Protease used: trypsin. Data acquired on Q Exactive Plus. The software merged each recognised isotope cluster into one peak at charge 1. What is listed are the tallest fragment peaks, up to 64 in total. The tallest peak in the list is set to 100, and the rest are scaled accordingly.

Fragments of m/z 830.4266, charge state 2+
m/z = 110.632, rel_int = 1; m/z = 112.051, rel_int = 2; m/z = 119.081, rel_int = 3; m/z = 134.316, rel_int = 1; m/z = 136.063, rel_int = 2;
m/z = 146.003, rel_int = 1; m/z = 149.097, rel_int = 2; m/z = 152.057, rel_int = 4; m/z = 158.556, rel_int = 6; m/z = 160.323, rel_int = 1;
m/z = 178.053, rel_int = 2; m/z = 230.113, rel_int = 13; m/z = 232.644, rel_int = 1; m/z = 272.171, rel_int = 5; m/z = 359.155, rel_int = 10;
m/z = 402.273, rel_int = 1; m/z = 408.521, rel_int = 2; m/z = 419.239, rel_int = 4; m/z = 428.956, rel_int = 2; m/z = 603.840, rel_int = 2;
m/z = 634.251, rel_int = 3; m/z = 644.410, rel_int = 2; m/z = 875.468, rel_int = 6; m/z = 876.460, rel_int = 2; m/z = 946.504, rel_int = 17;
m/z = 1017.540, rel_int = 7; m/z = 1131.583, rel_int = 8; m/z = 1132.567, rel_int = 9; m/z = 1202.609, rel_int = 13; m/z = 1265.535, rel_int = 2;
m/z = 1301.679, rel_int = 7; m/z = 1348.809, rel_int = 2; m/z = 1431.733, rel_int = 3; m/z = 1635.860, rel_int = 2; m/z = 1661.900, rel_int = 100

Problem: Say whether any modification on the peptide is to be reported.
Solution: No modifications to list.

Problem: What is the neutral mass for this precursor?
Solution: 1658.839 Da, which is the difference m/z − 1.00728 multiplied by 2.

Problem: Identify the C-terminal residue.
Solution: Arginine, R.

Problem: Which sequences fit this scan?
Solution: TQEVANAASQVAAFPR
Conf.: confident

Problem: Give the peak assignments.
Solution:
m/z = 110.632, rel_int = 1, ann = ?; m/z = 112.051, rel_int = 2, ann = ?; m/z = 119.081, rel_int = 3, ann = ?; m/z = 134.316, rel_int = 1, ann = ?; m/z = 136.063, rel_int = 2, ann = ?;
m/z = 146.003, rel_int = 1, ann = ?; m/z = 149.097, rel_int = 2, ann = ?; m/z = 152.057, rel_int = 4, ann = ?; m/z = 158.556, rel_int = 6, ann = ?; m/z = 160.323, rel_int = 1, ann = ?;
m/z = 178.053, rel_int = 2, ann = ?; m/z = 230.113, rel_int = 13, ann = b2; m/z = 232.644, rel_int = 1, ann = ?; m/z = 272.171, rel_int = 5, ann = y2; m/z = 359.155, rel_int = 10, ann = b3;
m/z = 402.273, rel_int = 1, ann = ?; m/z = 408.521, rel_int = 2, ann = ?; m/z = 419.239, rel_int = 4, ann = y3; m/z = 428.956, rel_int = 2, ann = ?; m/z = 603.840, rel_int = 2, ann = ?;
m/z = 634.251, rel_int = 3, ann = ?; m/z = 644.410, rel_int = 2, ann = ?; m/z = 875.468, rel_int = 6, ann = y8; m/z = 876.460, rel_int = 2, ann = ?; m/z = 946.504, rel_int = 17, ann = y9;
m/z = 1017.540, rel_int = 7, ann = y10; m/z = 1131.583, rel_int = 8, ann = y11; m/z = 1132.567, rel_int = 9, ann = ?; m/z = 1202.609, rel_int = 13, ann = y12; m/z = 1265.535, rel_int = 2, ann = ?;
m/z = 1301.679, rel_int = 7, ann = y13; m/z = 1348.809, rel_int = 2, ann = ?; m/z = 1431.733, rel_int = 3, ann = ?; m/z = 1635.860, rel_int = 2, ann = ?; m/z = 1661.900, rel_int = 100, ann = ?

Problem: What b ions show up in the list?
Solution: b2 and b3.

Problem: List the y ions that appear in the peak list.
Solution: y2, y3, y8, y9, y10, y11, y12 and y13.